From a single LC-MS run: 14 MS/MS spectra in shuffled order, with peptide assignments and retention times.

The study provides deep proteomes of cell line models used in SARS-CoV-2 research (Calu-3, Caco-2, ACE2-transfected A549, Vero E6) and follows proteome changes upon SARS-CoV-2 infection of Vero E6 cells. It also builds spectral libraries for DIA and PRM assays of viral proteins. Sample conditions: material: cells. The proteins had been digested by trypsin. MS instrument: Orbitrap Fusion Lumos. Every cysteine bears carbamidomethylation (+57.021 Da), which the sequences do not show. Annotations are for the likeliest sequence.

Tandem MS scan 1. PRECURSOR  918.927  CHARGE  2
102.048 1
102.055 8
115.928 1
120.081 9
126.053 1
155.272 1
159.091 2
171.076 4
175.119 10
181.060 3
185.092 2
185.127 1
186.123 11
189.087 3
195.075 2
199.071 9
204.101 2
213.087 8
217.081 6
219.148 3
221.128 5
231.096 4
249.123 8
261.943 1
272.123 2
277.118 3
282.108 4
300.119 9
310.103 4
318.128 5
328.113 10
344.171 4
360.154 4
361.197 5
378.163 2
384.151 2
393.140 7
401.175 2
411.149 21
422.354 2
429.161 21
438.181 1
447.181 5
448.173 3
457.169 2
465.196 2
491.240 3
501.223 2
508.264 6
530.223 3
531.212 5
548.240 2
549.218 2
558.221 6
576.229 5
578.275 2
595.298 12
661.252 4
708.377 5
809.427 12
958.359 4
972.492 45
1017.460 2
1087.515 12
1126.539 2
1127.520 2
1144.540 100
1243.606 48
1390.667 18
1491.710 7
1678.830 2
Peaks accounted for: 175.119 y1; 361.197 y2; 508.264 y3; 595.298 y4; 708.377 y5; 809.427 y6; 972.492 y7; 1087.515 y8; 1144.540 y9; 1243.606 y10; 1390.667 y11; 1491.710 y12; 217.081 b2; 344.171 y2-NH3; 491.240 y3-NH3; 578.275 y4-NH3; 1126.539 y9-H2O; 1127.520 y9-NH3; 199.071 b2-H2O; 328.113 b3-H2O; 429.161 b4-H2O; 576.229 b5-H2O; 102.055 a1; 189.087 a2; 318.128 a3; 213.087 ET-H2O internal; 221.128 TF-CO internal; 231.096 ET internal; 249.123 TF internal; 272.123 VGD internal; 360.154 ETF-H2O internal; 378.163 ETF internal; 465.196 SETF internal; 120.081 imm. F; 159.091 imm. W
Proposed peptide: ESETFVGDYTLSFWR (near certain, 99%)
tR = 15.7 min

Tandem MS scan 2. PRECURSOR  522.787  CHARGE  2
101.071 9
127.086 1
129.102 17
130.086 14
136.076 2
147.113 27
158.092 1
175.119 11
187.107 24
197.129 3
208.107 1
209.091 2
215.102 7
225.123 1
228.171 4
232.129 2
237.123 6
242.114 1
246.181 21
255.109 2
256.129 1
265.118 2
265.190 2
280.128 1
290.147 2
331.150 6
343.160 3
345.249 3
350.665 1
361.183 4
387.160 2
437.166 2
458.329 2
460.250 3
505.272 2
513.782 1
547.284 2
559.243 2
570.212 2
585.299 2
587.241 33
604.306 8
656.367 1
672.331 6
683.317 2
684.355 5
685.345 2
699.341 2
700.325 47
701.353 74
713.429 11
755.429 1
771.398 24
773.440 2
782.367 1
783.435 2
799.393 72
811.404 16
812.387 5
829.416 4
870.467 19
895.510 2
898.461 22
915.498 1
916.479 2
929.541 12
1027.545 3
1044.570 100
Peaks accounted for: 147.113 y1; 246.181 y2; 345.249 y3; 458.329 y4; 773.440 y7; 929.541 y8; 387.160 b3; 587.241 b5; 700.325 b6; 350.665 b6++; 799.393 b7; 898.461 b8; 129.102 y1-H2O; 130.086 y1-NH3; 228.171 y2-H2O; 755.429 y7-H2O; 255.109 b2-NH3; 570.212 b5-NH3; 782.367 b7-NH3; 559.243 a5; 672.331 a6; 771.398 a7; 870.467 a8; 513.782 prec-H2O++; 1044.570 prec
Proposed peptide: DRDAEIVVK (near certain, 99%)
Probable second peptide in the scan: DVQPGSVADR, 2+, precursor 522.26. Ions: 175.119 y1; 215.102 b2; 290.147 y2; 343.160 b3; 361.183 y3; 460.250 y4; 547.284 y5; 604.306 y6; 701.353 y7; 829.416 y8
tR = 4.8 min

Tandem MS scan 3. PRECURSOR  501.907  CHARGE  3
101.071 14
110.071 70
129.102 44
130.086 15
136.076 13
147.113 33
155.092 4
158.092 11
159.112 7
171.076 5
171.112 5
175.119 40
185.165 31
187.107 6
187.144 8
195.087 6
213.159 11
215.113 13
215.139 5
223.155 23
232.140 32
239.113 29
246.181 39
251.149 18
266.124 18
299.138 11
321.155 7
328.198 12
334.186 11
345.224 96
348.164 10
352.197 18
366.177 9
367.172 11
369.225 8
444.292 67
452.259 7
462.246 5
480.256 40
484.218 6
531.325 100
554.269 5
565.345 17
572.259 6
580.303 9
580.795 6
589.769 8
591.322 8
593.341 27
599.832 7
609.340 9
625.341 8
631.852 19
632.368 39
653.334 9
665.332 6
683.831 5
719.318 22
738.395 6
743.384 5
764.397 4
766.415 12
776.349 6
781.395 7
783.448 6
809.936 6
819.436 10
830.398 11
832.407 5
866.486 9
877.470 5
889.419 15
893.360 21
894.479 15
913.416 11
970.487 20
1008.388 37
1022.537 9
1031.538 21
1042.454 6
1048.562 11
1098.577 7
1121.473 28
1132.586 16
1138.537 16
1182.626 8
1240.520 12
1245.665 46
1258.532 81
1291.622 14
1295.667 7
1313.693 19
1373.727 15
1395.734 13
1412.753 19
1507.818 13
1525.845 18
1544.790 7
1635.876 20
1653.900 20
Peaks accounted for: 147.113 y1; 246.181 y2; 1138.537 y9; 683.831 y11++; 251.149 b2; 366.177 b3; 913.416 b7; 1042.454 b8; 572.259 b9++; 1258.532 b10; 129.102 y1-H2O; 130.086 y1-NH3; 348.164 b3-H2O; 1240.520 b10-H2O; 223.155 a2; 110.071 imm. H
Proposed peptide: HLDFREDETDVK (near certain, 99%)
tR = 5.7 min

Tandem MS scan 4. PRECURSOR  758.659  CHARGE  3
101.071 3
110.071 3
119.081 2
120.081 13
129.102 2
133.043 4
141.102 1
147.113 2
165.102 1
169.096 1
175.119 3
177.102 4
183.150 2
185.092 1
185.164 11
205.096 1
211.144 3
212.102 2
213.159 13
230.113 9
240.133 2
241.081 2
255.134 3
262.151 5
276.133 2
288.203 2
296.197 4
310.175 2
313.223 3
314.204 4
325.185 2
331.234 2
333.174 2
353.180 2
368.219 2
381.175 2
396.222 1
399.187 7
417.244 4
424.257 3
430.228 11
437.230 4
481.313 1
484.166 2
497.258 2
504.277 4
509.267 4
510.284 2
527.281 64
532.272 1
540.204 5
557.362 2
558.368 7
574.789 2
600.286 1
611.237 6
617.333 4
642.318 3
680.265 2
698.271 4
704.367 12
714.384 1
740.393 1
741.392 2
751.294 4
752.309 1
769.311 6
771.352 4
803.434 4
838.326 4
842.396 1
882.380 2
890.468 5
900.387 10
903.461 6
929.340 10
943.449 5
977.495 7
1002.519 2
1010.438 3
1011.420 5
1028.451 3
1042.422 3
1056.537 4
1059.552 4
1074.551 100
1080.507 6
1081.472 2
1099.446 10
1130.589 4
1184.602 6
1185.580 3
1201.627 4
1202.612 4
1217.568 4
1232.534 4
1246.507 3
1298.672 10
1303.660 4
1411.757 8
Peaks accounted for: 147.113 y1; 333.174 y3; 430.228 y4; 527.281 y5; 771.352 y7; 900.387 y8; 1028.451 y9; 1232.534 y11; 540.204 b5; 611.237 b6; 698.271 b7; 769.311 b8; 929.340 b9; 1042.422 b10; 1099.446 b11; 1246.507 b12; 752.309 b14++; 129.102 y1-H2O; 509.267 y5-H2O; 882.380 y8-H2O; 1010.438 y9-H2O; 1011.420 y9-NH3; 680.265 b7-H2O; 751.294 b8-H2O; 212.102 ASA-H2O internal; 230.113 ASA internal; 381.175 PPGE internal; 101.071 imm. Q; 110.071 imm. H; 120.081 imm. F; 133.043 imm. C(cam)
Proposed peptide: GDTHEASACLGFQEEDPPGEK (near certain, 99%)
tR = 7.6 min

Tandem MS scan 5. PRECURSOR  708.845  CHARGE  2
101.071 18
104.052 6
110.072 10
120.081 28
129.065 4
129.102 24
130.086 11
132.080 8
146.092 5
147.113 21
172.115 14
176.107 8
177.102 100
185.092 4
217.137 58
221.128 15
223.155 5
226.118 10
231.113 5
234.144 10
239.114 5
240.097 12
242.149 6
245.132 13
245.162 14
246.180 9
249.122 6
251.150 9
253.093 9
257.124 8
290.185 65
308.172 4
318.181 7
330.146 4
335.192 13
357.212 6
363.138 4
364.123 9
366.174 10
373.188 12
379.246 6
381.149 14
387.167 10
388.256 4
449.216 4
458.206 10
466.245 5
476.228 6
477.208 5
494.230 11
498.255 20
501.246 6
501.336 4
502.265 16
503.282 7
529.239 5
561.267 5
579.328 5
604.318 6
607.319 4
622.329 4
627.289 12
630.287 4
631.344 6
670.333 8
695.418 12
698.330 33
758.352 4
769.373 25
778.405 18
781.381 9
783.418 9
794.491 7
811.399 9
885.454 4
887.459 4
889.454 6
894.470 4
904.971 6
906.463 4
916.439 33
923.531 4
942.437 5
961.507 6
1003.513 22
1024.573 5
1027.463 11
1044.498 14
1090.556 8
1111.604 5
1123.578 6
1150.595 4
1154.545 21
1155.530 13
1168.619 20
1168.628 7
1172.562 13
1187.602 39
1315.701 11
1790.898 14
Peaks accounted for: 147.113 y1; 234.144 y2; 335.192 y3; 498.255 y4; 698.330 y6; 769.373 y7; 916.439 y8; 1044.498 y9; 1172.562 y10; 245.132 b2; 373.188 b3; 501.246 b4; 129.102 y1-H2O; 130.086 y1-NH3; 1027.463 y9-NH3; 1154.545 y10-H2O; 1155.530 y10-NH3; 217.137 a2; 101.071 imm. Q; 104.052 imm. M; 120.081 imm. F
Proposed peptide: MIQQFAAEYTSK (near certain, 99%)
tR = 9.1 min

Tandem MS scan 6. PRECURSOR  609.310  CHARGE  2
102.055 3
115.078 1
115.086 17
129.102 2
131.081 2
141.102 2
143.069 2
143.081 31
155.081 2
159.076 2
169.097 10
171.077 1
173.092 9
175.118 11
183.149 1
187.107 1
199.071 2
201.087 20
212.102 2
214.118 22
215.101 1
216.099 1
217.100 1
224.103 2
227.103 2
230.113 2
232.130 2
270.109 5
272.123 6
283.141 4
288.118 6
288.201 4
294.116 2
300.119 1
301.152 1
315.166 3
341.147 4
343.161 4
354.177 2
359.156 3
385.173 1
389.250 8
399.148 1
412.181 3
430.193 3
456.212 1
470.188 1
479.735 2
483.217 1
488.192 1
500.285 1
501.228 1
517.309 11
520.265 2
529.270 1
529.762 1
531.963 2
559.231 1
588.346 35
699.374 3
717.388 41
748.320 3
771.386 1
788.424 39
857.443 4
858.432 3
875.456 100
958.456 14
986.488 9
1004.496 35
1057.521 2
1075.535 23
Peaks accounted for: 175.118 y1; 288.201 y2; 389.250 y3; 517.309 y4; 588.346 y5; 717.388 y6; 788.424 y7; 875.456 y8; 1004.496 y9; 1075.535 y10; 143.081 b2; 214.118 b3; 343.161 b4; 430.193 b5; 501.228 b6; 500.285 y4-NH3; 699.374 y6-H2O; 857.443 y8-H2O; 858.432 y8-NH3; 986.488 y9-H2O; 1057.521 y10-H2O; 529.270 y10-H2O++; 529.762 y10-NH3++; 412.181 b5-H2O; 483.217 b6-H2O; 115.086 a2; 315.166 a4; 131.081 SA-CO internal; 159.076 SA internal; 173.092 AE-CO internal; 201.087 AE internal; 212.102 QT-H2O internal; 230.113 QT internal; 270.109 AES-H2O internal; 272.123 AAE internal; 283.141 AQT-H2O internal; 288.118 AES internal; 301.152 AQT internal; 359.156 AAES internal; 102.055 imm. E
Proposed peptide: AAAESAEAQTIR (near certain, 99%)
tR = 4.4 min

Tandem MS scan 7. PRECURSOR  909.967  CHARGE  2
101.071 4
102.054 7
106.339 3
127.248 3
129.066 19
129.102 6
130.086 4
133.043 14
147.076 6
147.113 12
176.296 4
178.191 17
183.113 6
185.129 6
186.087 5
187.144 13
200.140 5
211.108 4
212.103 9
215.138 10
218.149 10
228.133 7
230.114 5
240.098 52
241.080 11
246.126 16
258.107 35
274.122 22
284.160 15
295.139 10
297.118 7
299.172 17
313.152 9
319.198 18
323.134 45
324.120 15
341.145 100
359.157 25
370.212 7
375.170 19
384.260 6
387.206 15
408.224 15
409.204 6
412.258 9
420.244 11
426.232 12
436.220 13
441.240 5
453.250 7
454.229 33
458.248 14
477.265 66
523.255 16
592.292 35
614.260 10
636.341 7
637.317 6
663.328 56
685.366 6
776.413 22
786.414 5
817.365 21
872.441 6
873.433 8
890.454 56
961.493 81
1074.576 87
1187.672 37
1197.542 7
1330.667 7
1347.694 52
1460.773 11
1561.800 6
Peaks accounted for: 147.113 y1; 218.149 y2; 319.198 y3; 420.244 y4; 477.265 y5; 592.292 y6; 663.328 y7; 776.413 y8; 890.454 y9; 961.493 y10; 1074.576 y11; 1187.672 y12; 1347.694 y13; 1460.773 y14; 258.107 b2; 359.157 b3; 129.102 y1-H2O; 130.086 y1-NH3; 200.140 y2-H2O; 872.441 y9-H2O; 873.433 y9-NH3; 1330.667 y13-NH3; 240.098 b2-H2O; 241.080 b2-NH3; 341.145 b3-H2O; 454.229 b4-H2O; 614.260 b5-H2O; 102.054 a1; 230.114 a2; 185.129 LA internal; 186.087 AN internal; 187.144 TL-CO internal; 215.138 TL internal; 228.133 NI internal; 246.126 LC-CO internal; 274.122 LC internal; 299.172 LAN internal; 375.170 TLC internal; 387.206 LCI internal; 412.258 ILAN internal; 101.071 imm. Q; 133.043 imm. C(cam)
Proposed peptide: EQTLCILANIADGTTAK (near certain, 99%)
tR = 14.0 min

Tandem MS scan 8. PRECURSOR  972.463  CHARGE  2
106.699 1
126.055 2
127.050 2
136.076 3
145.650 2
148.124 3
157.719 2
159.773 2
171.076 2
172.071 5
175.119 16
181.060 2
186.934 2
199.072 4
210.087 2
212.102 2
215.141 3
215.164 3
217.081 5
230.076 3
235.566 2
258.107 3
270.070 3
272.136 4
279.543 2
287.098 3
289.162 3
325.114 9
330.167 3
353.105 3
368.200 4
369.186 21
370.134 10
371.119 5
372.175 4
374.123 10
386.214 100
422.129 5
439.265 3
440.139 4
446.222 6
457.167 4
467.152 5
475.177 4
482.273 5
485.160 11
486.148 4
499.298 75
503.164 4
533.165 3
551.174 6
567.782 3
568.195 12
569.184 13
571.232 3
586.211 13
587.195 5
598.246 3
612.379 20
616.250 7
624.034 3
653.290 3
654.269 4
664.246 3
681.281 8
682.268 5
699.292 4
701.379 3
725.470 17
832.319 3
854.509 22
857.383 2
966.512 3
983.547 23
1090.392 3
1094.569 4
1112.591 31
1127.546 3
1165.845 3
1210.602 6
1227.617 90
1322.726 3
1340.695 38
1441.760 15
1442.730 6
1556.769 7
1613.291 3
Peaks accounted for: 175.119 y1; 289.162 y2; 386.214 y3; 499.298 y4; 612.379 y5; 725.470 y6; 854.509 y7; 983.547 y8; 1112.591 y9; 1227.617 y10; 1340.695 y11; 1441.760 y12; 1556.769 y13; 217.081 b2; 503.164 b5; 832.319 b8; 272.136 y2-NH3; 368.200 y3-H2O; 369.186 y3-NH3; 482.273 y4-NH3; 966.512 y8-NH3; 1094.569 y9-H2O; 1210.602 y10-NH3; 199.072 b2-H2O; 370.134 b4-H2O; 371.119 b4-NH3; 485.160 b5-H2O; 486.148 b5-NH3; 586.211 b6-H2O; 587.195 b6-NH3; 699.292 b7-H2O; 475.177 a5; 172.071 GN internal; 212.102 PN internal; 215.141 TI internal; 230.076 ND internal; 287.098 GND internal; 330.167 DTI internal; 372.175 EEL internal
Proposed peptide: ESGNDTIDEEELILPNR (near certain, 99%)
tR = 12.1 min

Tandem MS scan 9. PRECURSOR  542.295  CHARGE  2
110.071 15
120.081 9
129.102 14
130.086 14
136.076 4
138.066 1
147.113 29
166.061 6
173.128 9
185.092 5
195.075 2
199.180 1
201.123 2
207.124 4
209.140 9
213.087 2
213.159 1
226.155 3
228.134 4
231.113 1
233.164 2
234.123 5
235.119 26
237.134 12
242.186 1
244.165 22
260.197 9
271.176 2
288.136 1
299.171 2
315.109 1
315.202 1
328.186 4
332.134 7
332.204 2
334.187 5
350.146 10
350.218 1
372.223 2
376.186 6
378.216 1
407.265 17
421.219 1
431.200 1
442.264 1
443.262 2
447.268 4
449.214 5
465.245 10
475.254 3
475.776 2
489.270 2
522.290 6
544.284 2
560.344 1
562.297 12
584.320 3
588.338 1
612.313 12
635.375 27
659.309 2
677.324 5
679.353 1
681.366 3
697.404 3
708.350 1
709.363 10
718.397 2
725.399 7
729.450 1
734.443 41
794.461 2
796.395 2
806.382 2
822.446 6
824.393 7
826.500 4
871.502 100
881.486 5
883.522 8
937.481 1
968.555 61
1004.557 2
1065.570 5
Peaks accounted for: 147.113 y1; 260.197 y2; 407.265 y3; 522.290 y4; 635.375 y5; 734.443 y6; 871.502 y7; 968.555 y8; 213.087 b2; 350.146 b3; 449.214 b4; 562.297 b5; 677.324 b6; 824.393 b7; 937.481 b8; 129.102 y1-H2O; 130.086 y1-NH3; 242.186 y2-H2O; 475.776 y8-H2O++; 195.075 b2-H2O; 332.134 b3-H2O; 431.200 b4-H2O; 544.284 b5-H2O; 659.309 b6-H2O; 806.382 b7-H2O; 185.092 a2; 421.219 a4; 796.395 a7; 207.124 PH-CO internal; 209.140 HV-CO internal; 213.159 VL internal; 235.119 PH internal; 237.134 HV internal; 328.186 VLD internal; 334.187 PHV internal; 350.218 HVL internal; 376.186 LDF internal; 447.268 PHVL internal; 465.245 HVLD internal; 475.254 VLDF internal; 489.270 LDFL internal; 709.363 PHVLDF internal; 110.071 imm. H; 120.081 imm. F
Proposed peptide: DPHVLDFLK (near certain, 99%)
tR = 11.8 min

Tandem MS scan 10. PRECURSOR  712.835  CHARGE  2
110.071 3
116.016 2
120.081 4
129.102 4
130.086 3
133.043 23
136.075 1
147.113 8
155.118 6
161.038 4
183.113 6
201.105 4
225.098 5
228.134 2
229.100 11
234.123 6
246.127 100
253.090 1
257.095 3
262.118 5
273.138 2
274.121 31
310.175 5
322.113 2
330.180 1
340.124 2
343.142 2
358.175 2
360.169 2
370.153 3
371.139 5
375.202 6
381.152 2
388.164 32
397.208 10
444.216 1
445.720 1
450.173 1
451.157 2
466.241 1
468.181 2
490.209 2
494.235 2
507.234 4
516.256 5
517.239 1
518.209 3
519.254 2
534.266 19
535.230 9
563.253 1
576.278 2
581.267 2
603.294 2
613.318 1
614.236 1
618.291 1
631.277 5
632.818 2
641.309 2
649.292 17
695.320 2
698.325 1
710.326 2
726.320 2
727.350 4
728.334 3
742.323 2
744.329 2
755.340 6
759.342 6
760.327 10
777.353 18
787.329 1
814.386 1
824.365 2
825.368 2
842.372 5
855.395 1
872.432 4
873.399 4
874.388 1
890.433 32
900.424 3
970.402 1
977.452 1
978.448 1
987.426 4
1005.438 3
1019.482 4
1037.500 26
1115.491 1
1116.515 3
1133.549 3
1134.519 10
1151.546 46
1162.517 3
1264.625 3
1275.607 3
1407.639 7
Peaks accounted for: 147.113 y1; 310.175 y2; 397.208 y3; 534.266 y4; 649.292 y5; 777.353 y6; 890.433 y7; 445.720 y7++; 1037.500 y8; 519.254 y8++; 1151.546 y9; 576.278 y9++; 1264.625 y10; 632.818 y10++; 274.121 b2; 388.164 b3; 535.230 b4; 1115.491 b9; 129.102 y1-H2O; 130.086 y1-NH3; 516.256 y4-H2O; 517.239 y4-NH3; 631.277 y5-H2O; 760.327 y6-NH3; 1019.482 y8-H2O; 1134.519 y9-NH3; 370.153 b3-H2O; 371.139 b3-NH3; 518.209 b4-NH3; 759.342 b6-NH3; 133.043 a1; 246.127 a2; 360.169 a3; 507.234 a4; 225.098 HS internal; 228.134 LN internal; 234.123 NF-CO internal; 253.090 DH internal; 262.118 NF internal; 322.113 DHS-H2O internal; 340.124 DHS internal; 375.202 LNF internal; 381.152 QDH internal; 468.181 QDHS internal; 494.235 LQDH internal; 110.071 imm. H; 120.081 imm. F; 136.075 imm. Y
Proposed peptide: CLNFLQDHSYK (near certain, 99%)
tR = 8.4 min

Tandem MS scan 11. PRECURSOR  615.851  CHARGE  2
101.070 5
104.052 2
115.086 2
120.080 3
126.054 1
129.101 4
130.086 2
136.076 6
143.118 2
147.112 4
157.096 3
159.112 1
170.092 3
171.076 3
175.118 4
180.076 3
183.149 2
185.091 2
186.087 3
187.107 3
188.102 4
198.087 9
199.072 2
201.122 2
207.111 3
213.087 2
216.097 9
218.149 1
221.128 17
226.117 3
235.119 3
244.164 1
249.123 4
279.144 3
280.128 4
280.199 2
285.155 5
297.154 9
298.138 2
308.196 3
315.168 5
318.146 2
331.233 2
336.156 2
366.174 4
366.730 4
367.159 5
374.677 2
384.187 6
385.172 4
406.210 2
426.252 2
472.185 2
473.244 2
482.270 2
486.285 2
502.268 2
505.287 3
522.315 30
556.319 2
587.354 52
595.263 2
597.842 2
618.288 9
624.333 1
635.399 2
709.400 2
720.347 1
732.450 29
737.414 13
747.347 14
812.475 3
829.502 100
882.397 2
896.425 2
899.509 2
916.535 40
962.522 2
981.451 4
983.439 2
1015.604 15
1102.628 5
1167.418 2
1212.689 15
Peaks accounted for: 175.118 y1; 522.315 y4; 635.399 y5; 732.450 y6; 366.730 y6++; 829.502 y7; 916.535 y8; 1015.604 y9; 1102.628 y10; 216.097 b2; 315.168 b3; 505.287 y4-NH3; 812.475 y7-NH3; 899.509 y8-NH3; 198.087 b2-H2O; 199.072 b2-NH3; 297.154 b3-H2O; 298.138 b3-NH3; 384.187 b4-H2O; 385.172 b4-NH3; 101.070 a1; 188.102 a2; 157.096 SP-CO internal; 159.112 SV-CO internal; 185.091 SP internal; 187.107 SV internal; 235.119 PH internal; 308.196 PPI internal
Proposed peptide: QSVSPPIPHLR (near certain, 99%)
tR = 8.0 min

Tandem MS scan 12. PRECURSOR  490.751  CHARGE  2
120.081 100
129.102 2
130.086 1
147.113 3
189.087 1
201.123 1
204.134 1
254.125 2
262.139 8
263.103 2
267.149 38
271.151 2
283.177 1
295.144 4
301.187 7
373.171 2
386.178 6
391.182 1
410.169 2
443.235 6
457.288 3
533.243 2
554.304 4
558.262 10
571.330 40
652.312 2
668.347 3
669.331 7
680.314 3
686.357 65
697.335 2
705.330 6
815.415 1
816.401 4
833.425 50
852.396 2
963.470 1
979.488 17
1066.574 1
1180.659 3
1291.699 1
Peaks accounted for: 147.113 y1; 204.134 y2; 301.187 y3; 457.288 y4; 571.330 y5; 686.357 y6; 833.425 y7; 295.144 b2; 410.169 b3; 680.314 b5; 129.102 y1-H2O; 130.086 y1-NH3; 283.177 y3-H2O; 554.304 y5-NH3; 668.347 y6-H2O; 669.331 y6-NH3; 815.415 y7-H2O; 816.401 y7-NH3; 267.149 a2; 263.103 FD internal; 271.151 NR internal; 386.178 DNR internal; 533.243 FDNR internal; 120.081 imm. F
Proposed peptide: FFDNRPGK (near certain, 99%)
tR = 4.1 min

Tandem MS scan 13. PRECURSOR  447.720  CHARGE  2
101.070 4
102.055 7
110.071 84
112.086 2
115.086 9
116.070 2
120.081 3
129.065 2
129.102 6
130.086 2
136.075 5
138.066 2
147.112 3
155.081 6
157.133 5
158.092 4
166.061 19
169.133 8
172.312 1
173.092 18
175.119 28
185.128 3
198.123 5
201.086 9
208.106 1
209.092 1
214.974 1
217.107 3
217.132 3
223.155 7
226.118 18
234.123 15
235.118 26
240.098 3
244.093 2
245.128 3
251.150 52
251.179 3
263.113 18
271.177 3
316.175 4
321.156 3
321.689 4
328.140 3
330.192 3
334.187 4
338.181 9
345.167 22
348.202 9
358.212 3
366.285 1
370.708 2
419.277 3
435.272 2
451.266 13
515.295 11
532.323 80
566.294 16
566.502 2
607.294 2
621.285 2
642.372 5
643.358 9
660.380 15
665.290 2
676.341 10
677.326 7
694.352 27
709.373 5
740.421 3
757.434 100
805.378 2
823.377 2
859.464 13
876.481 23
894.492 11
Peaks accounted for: 175.119 y1; 338.181 y2; 451.266 y3; 566.294 y4; 694.352 y5; 201.086 b2; 158.092 y1-NH3; 321.156 y2-NH3; 676.341 y5-H2O; 677.326 y5-NH3; 805.378 y6-H2O; 173.092 a2; 101.070 imm. Q; 102.055 imm. E; 112.086 imm. R-NH3; 136.075 imm. Y
Proposed peptide: AEQDLYR (near certain, 98%)
tR = 4.5 min

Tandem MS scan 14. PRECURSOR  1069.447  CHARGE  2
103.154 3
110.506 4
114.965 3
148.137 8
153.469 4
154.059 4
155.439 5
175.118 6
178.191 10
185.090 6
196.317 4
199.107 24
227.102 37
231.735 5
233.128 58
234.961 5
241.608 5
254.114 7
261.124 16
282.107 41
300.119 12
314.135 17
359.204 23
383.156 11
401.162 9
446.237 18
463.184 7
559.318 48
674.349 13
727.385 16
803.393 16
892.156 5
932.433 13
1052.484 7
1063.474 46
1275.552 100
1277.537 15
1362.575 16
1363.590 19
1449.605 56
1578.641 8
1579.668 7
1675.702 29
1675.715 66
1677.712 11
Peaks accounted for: 175.118 y1; 359.204 y3; 446.237 y4; 559.318 y5; 674.349 y6; 803.393 y7; 932.433 y8; 1063.474 y9; 1275.552 y11; 1362.575 y12; 1449.605 y13; 1578.641 y14; 1675.715 y15; 300.119 b3; 463.184 b4; 282.107 b3-H2O; 185.090 SP internal; 199.107 PE-CO internal; 227.102 PE internal; 233.128 PY-CO internal; 261.124 PY internal; 314.135 PES internal; 1363.590 y12 iso1
Proposed peptide: DSPYPESSPDMEEDLSPSR (near certain, 99%)
tR = 10.7 min